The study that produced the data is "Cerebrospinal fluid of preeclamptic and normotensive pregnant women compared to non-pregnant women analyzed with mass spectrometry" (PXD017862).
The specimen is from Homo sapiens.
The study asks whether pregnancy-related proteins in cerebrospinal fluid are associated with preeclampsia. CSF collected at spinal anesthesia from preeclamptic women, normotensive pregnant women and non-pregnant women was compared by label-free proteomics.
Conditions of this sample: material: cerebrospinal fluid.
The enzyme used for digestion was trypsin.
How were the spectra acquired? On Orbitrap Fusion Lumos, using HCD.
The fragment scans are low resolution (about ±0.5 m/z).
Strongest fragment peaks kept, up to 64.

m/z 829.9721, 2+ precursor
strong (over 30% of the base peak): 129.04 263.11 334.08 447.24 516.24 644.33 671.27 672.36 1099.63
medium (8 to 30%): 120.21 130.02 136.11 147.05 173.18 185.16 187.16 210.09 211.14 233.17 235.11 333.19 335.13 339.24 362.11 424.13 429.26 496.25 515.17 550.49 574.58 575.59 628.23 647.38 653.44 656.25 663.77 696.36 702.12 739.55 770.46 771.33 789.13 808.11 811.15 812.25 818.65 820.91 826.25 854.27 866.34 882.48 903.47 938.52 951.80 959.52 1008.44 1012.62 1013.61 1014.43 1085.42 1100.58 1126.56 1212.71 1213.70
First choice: DFALLSLQ(deam)VPLKDAK, likely, 75%
Observed mass: 1657.930 Da
Fragment assignments:
ion	m/z
immonium F	120.21
y1-H2O	129.04
y1	147.05
a2	235.11
b2	263.11
y3	333.19
b3	334.08
b4-H2O	429.26
b4	447.24
y10^2	550.49
b6	647.38
y6-H2O	653.44
y6	671.27
y6 iso1	672.36
y7	770.46
p-H2O^2	820.91
y8-NH3	882.48
y9	1012.62
y9 iso1	1013.61
y10	1099.63
y10 iso1	1100.58
y11	1212.71